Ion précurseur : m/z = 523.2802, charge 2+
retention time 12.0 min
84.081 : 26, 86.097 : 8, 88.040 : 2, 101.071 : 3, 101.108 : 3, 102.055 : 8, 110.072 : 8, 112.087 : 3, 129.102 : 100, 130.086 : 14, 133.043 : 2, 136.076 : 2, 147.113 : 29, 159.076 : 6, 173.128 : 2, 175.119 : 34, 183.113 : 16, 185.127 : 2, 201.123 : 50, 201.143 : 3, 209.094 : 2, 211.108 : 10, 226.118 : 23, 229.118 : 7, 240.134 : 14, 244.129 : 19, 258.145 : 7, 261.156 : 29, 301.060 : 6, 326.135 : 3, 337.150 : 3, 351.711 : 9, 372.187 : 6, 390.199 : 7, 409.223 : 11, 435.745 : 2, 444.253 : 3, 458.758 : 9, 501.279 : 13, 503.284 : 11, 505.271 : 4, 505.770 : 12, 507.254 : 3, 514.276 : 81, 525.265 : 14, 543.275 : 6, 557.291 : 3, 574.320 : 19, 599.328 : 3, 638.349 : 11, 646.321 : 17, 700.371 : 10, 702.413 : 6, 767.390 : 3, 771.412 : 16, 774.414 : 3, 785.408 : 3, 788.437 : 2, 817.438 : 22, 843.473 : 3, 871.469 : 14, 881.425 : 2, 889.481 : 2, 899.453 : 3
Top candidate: EVDKAIENK
P(correct): 0.99
Close rivals: -
PTMs: none; Formula: C44H76N12O17; Mass error: +0.7 ppm; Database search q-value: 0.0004; Order not shown by the fragments: none
Fragment annotation:
ion	m/z
y_1+	147.113
y_2+	261.156
y_3+	390.199
y_4+	503.284
y_5+	574.320
y_6+	702.413
y_6++	351.711
y_7+	817.438
y_7++	409.223
y_8++	458.758
b_2+	229.118
b_5+	543.275
b_7+	785.408
b_8+	899.453
y_1-H2O+	129.102
y_1-NH3+	130.086
y_2-NH3+	244.129
y_3-H2O+	372.187
y_5-NH3+	557.291
b_2-H2O+	211.108
b_3-H2O+	326.135
b_5-H2O+	525.265
b_6-H2O+	638.349
b_7-H2O+	767.390
b_8-H2O+	881.425
a_1+	102.055
a_2+	201.123
prec-H2O++	514.276
internal AI	185.127
imm. K-NH3	84.081
imm. L/I	86.097
imm. D	88.040
imm. K	101.108

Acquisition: Peptides were produced with trypsin as the protease.